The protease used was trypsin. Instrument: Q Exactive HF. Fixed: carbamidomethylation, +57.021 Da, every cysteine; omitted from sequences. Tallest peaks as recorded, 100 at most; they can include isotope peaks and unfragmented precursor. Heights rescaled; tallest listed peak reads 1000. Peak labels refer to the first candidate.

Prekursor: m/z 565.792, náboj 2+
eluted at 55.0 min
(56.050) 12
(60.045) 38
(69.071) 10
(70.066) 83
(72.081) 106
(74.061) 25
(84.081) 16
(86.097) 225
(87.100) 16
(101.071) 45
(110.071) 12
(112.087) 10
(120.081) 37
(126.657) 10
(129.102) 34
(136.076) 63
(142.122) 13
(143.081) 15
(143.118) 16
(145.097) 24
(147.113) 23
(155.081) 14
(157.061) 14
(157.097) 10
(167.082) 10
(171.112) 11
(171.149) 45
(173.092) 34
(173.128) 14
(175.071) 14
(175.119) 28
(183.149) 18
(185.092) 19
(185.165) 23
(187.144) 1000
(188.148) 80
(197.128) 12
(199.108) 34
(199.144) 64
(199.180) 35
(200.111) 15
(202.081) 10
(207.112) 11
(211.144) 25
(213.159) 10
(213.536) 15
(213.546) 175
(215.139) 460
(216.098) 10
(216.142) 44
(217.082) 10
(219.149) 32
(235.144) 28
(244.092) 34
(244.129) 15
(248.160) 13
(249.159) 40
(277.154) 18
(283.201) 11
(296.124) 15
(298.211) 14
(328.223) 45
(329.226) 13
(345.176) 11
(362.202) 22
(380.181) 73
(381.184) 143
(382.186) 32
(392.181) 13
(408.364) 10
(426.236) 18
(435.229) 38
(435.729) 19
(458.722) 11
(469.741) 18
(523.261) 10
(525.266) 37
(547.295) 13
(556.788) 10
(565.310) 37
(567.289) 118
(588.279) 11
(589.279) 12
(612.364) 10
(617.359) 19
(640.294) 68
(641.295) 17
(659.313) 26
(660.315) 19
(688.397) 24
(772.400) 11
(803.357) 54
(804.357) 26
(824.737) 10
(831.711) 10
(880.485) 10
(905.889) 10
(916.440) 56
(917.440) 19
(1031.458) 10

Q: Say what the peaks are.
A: 147.113 y1 | 248.160 y2 | 362.202 y3 | 525.266 y4 | 640.294 y5 | 803.357 y6 | 916.440 y7 | 458.722 y7^2 | 215.139 b2 | 328.223 b3 | 129.102 y1-H2O | 345.176 y3-NH3 | 197.128 b2-H2O | 74.061 a1 | 187.144 a2 | 556.788 parent-H2O^2 | 216.098 internal NT | 249.159 internal LY-CO | 277.154 internal LY | 392.181 internal LYD | 84.081 imm. K-NH3 | 86.097 imm. L/I | 136.076 imm. Y | 87.100 imm. L/I isotope | 188.148 a2 isotope | 216.142 b2 isotope | 329.226 b3 isotope | 641.295 y5 isotope | 804.357 y6 isotope | 917.440 y7 isotope

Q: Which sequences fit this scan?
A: TILYDYNTK
Est. probability: 99%

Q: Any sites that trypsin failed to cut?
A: There are none.

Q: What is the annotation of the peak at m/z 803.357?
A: m/z 803.357 = y6; the last 6 residues (YDYNTK), charge 1+.

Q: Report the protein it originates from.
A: Glyoxal oxidase (CNAG_02030, J9VVQ4), residues 274 to 282.